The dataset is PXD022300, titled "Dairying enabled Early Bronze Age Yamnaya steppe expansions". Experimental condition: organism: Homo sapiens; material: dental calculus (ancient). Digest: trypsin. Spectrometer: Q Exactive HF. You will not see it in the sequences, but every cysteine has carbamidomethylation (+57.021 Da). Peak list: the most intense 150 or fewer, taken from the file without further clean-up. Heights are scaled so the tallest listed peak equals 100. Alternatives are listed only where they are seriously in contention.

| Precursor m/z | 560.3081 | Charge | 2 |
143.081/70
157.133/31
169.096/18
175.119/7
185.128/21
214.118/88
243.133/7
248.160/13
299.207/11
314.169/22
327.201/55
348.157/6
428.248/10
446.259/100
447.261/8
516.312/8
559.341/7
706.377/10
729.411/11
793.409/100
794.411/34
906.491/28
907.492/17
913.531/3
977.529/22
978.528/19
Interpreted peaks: {"248.160": "y2", "446.259": "y4", "706.377": "y6", "793.409": "y7", "906.491": "y8", "977.529": "y9", "143.081": "b2", "214.118": "b3", "327.201": "b4", "428.248": "y4-H2O", "729.411": "y7-CH4SO", "913.531": "y9-CH4SO", "299.207": "a4", "157.133": "internal AL-CO", "185.128": "internal AL", "348.157": "internal LSM[+15.9949]", "447.261": "y4 13C", "794.411": "y7 13C", "907.492": "y8 13C", "978.528": "y9 13C"}
Shortlist:
1) AAALSM[+15.9949]IPTKT - 0.99
Chemical formula: C48H86N12O16S; Monoisotopic mass: 1118.6005 Da; Precursor error: +1.0 ppm; Matched intensity: 91%; Cleavage: one end was not made by the enzyme